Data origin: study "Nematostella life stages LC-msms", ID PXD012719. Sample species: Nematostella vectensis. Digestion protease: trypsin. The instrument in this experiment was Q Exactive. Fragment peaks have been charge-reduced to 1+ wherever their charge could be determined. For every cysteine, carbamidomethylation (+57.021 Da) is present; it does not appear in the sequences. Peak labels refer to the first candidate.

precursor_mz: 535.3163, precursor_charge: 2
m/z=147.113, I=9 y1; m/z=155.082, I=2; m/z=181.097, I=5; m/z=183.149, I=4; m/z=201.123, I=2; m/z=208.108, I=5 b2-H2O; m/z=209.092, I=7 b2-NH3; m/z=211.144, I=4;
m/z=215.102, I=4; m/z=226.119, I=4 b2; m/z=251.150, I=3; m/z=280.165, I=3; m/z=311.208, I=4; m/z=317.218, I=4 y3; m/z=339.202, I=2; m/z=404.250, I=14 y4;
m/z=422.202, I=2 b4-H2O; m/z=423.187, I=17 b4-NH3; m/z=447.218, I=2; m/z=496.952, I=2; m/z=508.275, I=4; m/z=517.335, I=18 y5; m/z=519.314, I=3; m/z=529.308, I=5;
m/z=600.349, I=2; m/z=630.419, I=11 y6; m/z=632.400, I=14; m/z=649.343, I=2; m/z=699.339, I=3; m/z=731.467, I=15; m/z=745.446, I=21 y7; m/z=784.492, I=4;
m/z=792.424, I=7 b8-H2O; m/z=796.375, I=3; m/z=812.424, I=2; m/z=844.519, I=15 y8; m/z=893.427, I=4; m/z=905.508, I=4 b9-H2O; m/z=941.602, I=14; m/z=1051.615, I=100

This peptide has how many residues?
The peptide is 10 residues long.

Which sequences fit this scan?
- QPVDIISGLK: 99%

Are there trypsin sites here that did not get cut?
None.